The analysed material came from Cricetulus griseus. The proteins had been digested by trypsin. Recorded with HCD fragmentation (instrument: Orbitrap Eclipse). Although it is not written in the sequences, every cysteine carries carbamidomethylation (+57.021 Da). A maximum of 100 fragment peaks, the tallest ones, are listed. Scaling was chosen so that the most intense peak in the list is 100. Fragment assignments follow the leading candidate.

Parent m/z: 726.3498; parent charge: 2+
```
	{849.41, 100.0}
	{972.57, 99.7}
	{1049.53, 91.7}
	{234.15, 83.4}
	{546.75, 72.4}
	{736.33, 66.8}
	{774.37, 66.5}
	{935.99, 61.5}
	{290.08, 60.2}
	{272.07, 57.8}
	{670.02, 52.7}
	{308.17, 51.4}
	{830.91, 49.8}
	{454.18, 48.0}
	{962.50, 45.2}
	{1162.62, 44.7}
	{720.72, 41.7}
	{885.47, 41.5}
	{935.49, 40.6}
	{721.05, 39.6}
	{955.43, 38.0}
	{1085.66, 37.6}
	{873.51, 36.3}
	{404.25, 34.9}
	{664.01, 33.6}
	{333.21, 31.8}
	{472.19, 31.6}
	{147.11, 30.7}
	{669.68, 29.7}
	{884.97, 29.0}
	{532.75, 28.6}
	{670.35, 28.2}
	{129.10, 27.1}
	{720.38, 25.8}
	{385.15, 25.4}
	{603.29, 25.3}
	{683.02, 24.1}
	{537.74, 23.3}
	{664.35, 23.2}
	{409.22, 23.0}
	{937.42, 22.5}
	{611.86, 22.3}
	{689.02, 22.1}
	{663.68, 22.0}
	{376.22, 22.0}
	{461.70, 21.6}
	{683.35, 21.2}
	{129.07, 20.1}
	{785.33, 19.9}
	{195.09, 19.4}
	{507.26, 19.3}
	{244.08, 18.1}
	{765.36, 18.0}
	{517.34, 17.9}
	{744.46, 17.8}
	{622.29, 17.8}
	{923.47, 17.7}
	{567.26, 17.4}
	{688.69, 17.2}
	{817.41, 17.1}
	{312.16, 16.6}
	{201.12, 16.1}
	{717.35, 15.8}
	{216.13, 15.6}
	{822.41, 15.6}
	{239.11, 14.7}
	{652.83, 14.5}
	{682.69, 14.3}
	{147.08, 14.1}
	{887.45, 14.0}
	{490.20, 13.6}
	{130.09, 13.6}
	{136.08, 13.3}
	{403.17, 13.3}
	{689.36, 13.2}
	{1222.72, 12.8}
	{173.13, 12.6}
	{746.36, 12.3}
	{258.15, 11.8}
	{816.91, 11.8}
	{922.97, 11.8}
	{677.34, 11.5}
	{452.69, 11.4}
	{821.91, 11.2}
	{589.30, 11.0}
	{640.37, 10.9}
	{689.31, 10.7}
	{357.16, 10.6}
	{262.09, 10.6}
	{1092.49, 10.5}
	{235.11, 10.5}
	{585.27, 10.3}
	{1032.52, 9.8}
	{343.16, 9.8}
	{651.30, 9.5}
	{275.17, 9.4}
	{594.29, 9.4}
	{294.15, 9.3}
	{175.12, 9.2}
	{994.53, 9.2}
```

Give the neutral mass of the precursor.
M = (m/z − 1.00728) × 2 = 1450.685 Da.

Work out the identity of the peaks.
147.11 (y1 +K) | 275.17 (y2 +Q) | 376.22 (y3 +T) | 507.26 (y4 +M) | 622.29 (y5 +D) | 736.33 (y6 +N) | 849.41 (y7 +L) | 962.50 (y8 +L) | 1049.53 (y9 +S) | 1162.62 (y10 +L) | 290.08 (b2 +EC) | 403.17 (b3 +L) | 129.10 (y1-H2O) | 130.09 (y1-NH3) | 258.15 (y2-NH3) | 652.83 (y11-H2O++) | 272.07 (b2-H2O) | 385.15 (b3-H2O) | 472.19 (b4-H2O) | 585.27 (b5-H2O) | 262.09 (a2) | 717.35 (parent-H2O++) | 343.16 (int. LND)

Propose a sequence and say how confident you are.
ECLSLLNDMTQK
Confidence: 0.99
Looks chimeric with: IGHTGMETQHIVENILAVSK, 3+, precursor 726.39. Ions: 234.15 (y2) | 308.17 (b3) | 333.21 (y3) | 404.25 (y4) | 409.22 (b4) | 517.34 (y5) | 744.46 (y7) | 873.51 (y8) | 955.43 (b9) | 972.57 (y9) | 1085.66 (y10) | 1092.49 (b10) | 1222.72 (y11)